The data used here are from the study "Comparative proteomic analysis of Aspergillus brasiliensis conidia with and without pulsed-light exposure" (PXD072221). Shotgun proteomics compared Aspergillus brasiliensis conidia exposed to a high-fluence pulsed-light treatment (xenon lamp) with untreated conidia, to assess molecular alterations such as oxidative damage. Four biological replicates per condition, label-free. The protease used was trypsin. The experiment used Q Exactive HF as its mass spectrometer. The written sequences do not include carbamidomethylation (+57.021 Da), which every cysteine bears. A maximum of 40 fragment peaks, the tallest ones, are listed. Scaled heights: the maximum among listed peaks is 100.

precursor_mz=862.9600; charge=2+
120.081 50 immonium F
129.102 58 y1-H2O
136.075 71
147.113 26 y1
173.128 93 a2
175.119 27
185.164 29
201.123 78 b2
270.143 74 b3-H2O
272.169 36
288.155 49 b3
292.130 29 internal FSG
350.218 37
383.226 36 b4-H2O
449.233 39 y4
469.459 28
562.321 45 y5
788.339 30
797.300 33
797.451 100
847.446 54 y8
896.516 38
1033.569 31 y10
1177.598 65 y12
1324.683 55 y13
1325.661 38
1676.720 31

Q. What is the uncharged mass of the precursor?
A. It comes to 1723.905 Da, via (m/z − 1.00728) × 2.

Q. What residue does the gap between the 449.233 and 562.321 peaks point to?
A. The residue mass of leucine or isoleucine (L/I) is 113.084, which matches the gap of 113.088.

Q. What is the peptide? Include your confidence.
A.
1. TVSIFSGSVADVLSNTK, probability 0.99

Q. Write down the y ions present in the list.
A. y1, y4, y5, y8, y10, y12 and y13.